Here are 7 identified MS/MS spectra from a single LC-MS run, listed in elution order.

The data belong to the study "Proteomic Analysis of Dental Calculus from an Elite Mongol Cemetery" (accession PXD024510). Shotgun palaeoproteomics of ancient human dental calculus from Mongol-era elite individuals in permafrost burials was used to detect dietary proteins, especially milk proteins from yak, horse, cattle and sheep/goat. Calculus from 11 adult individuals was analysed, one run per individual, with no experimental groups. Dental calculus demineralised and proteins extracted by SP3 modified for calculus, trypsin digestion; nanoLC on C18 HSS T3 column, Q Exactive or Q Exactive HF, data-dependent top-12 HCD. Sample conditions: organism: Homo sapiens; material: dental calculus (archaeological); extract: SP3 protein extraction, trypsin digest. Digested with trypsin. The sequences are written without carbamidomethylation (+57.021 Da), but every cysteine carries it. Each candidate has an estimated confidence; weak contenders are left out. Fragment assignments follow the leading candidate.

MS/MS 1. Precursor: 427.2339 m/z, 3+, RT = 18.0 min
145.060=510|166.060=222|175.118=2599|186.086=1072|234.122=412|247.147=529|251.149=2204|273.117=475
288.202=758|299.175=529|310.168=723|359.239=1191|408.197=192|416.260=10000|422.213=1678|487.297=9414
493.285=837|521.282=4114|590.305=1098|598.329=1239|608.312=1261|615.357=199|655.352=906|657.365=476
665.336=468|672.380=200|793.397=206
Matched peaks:
* 145.060 = internal SG
* 175.118 = y1
* 186.086 = internal GQ
* 251.149 = b2
* 273.117 = internal SGQ
* 288.202 = y2
* 359.239 = y3
* 416.260 = y4
* 422.213 = b5
* 487.297 = y5
* 493.285 = a6
* 521.282 = b6
* 590.305 = b7-18
* 598.329 = y6-17
* 608.312 = b7
* 615.357 = y6
* 655.352 = y7-17
* 665.336 = b8
* 672.380 = y7
* 793.397 = b9
Peptide call: IHGGGVSGQAGALR (near certain, 99%)

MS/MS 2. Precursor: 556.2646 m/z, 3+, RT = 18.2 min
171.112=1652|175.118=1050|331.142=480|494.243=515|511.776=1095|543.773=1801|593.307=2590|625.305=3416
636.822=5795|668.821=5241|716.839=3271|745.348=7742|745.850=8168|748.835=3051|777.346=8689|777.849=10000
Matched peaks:
* 171.112 = b2
* 175.118 = y1
* 331.142 = b3
* 494.243 = y8(2+)
* 511.776 = y9-64(2+)
* 543.773 = y9(2+)
* 593.307 = y10-64(2+)
* 625.305 = y10(2+)
* 636.822 = y11-64(2+)
* 668.821 = y11(2+)
* 716.839 = y12-64(2+)
* 745.348 = y13-64(2+)
* 745.850 = y13-64(2+) isotope
* 748.835 = y12(2+)
* 777.346 = y13(2+)
* 777.849 = y13(2+) isotope
Peptide call: LGCSYVVM[+15.9949]GHSERR (near certain, 98%)

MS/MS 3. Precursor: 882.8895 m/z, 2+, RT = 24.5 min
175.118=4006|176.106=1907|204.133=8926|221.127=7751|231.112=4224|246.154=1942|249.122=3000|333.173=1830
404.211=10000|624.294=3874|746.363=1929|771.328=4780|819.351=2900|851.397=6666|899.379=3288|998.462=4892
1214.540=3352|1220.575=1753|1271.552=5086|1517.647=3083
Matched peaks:
* 204.133 = y2
* 221.127 = a2
* 231.112 = b2-18
* 249.122 = b2
* 333.173 = y3
* 404.211 = y4
* 624.294 = y6
* 771.328 = y7
* 899.379 = y8
* 998.462 = y9
* 1214.540 = y11
* 1271.552 = y12
Peptide call: FTSGTGSEVQM[+15.9949]GYAEGK (near certain, 99%)

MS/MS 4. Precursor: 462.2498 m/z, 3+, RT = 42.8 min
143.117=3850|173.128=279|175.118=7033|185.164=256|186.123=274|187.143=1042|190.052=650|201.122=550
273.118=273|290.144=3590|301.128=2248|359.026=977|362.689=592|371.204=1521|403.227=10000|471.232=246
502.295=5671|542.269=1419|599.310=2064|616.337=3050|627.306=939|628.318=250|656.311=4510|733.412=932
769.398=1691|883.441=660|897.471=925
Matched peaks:
* 143.117 = a2
* 175.118 = y1
* 273.118 = y2-17
* 290.144 = y2
* 301.128 = internal YH
* 403.227 = y3
* 471.232 = b4
* 502.295 = y4
* 542.269 = b5
* 599.310 = y5-17
* 616.337 = y5
* 628.318 = a6
* 656.311 = b6
* 769.398 = b7
* 883.441 = b8
* 897.471 = y8-17
Peptide call: GLYHANINVLDR (near certain, 99%)

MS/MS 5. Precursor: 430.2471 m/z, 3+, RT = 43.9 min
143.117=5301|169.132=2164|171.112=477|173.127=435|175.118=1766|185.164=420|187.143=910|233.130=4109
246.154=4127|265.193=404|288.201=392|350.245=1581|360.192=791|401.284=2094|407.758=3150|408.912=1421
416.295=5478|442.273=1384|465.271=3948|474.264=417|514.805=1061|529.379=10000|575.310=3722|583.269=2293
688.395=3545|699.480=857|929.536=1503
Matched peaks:
* 143.117 = internal GI-28
* 171.112 = internal GI
* 233.130 = a2
* 265.193 = y4(2+)
* 350.245 = y6(2+)
* 360.192 = b3
* 407.758 = y7(2+)
* 408.912 = parent-64(3+)
* 416.295 = y3
* 465.271 = y8(2+)
* 514.805 = y9(2+)
* 529.379 = y4
* 583.269 = b6-64
* 699.480 = y6
* 929.536 = y8
Peptide call: M[+15.9949]LVDDGILLRK (near certain, 99%)

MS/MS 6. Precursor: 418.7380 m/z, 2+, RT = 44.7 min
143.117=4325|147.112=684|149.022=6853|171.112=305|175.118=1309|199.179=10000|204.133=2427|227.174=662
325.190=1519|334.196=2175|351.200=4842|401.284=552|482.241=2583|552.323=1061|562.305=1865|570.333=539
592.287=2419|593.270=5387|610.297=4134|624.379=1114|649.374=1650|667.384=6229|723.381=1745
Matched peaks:
* 147.112 = y1
* 199.179 = a2
* 204.133 = y2
* 227.174 = b2
* 351.200 = y3
* 482.241 = y4
* 593.270 = y5-17
* 610.297 = y5
* 723.381 = y6
Peptide call: LIQMFGK (near certain, 99%)

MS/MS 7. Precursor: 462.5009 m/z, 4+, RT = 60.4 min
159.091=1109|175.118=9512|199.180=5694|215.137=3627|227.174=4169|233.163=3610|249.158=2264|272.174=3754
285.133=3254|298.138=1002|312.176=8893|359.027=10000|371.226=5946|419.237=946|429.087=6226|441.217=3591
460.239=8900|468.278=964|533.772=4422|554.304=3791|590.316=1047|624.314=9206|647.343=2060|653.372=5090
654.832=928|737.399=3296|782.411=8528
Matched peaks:
* 175.118 = y1
* 285.133 = internal FH
* 298.138 = internal EPA
* 312.176 = y2
* 371.226 = b3
* 441.217 = y3
* 460.239 = y7(2+)
* 468.278 = b4
* 533.772 = y8(2+)
* 554.304 = y4
* 590.316 = y9(2+)
* 647.343 = b11(2+)
* 653.372 = y5
* 654.832 = y10(2+)
* 782.411 = y6
Peptide call: KLEPAEIFHEVLEHR (near certain, 99%)